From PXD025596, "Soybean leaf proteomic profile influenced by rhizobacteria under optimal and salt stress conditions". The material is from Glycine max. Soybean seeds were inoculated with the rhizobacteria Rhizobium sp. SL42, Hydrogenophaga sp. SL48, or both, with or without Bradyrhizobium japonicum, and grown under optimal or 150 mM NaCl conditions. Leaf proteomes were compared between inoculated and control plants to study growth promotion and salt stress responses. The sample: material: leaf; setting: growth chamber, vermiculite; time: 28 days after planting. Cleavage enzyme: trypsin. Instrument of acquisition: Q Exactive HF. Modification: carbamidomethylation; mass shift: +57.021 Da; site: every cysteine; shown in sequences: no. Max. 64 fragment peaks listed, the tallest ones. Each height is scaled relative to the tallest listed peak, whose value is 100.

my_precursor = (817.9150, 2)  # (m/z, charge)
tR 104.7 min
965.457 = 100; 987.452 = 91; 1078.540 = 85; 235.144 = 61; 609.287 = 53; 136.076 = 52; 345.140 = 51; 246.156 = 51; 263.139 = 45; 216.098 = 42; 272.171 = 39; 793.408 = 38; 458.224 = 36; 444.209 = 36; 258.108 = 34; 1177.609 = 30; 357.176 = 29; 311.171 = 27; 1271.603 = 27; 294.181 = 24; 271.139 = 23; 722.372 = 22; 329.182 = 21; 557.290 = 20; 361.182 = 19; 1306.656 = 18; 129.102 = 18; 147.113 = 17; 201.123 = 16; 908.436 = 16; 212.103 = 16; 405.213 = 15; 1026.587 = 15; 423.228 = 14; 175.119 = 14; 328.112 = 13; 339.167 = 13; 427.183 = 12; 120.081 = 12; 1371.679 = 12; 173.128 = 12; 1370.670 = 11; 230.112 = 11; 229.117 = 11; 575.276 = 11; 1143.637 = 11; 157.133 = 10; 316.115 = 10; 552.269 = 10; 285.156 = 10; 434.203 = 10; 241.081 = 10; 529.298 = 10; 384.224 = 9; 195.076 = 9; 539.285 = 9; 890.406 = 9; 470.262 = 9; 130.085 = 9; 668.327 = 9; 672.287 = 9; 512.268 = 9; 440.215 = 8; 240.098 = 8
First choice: ISQEVLGDALGEEFK
Confidence in the match: weak, 50%
Close rivals: ISQEVIGDALGEEFK (weak, 50%)
These differ only by I and L, which have the same mass.
Fragment ions (top candidate):
m/z 965.457: y9
m/z 1078.540: y10
m/z 609.287: y5
m/z 345.140: internal-SQE
m/z 216.098: internal-SQ
m/z 793.408: y7
m/z 458.224: b4
m/z 444.209: internal-SQEV
m/z 258.108: internal-QE
m/z 1177.609: y11
m/z 357.176: internal-QEV
m/z 311.171: b3-H2O
m/z 294.181: y2
m/z 722.372: y6
m/z 329.182: b3
m/z 557.290: b5
m/z 1306.656: y12
m/z 129.102: y1-H2O
m/z 147.113: y1
m/z 201.123: b2
m/z 908.436: y8
m/z 405.213: y3-H2O
m/z 339.167: internal-QEV-H2O
m/z 120.081: Imm-F
m/z 173.128: a2
m/z 230.112: internal-QE-CO
m/z 229.117: internal-EV
m/z 316.115: internal-GEE
m/z 552.269: y4
m/z 529.298: a5
m/z 539.285: b5-H2O
m/z 470.262: internal-QEVL
m/z 130.085: y1-NH3
m/z 440.215: b4-H2O
m/z 240.098: internal-QE-H2O
Looks chimeric with: VYVGNLPWEVDDAR (2+), giving y1 175.119, y2 246.156, b2 263.139, y3 361.182, y5 575.276, y8 987.452, y11 1271.603, y12 1370.670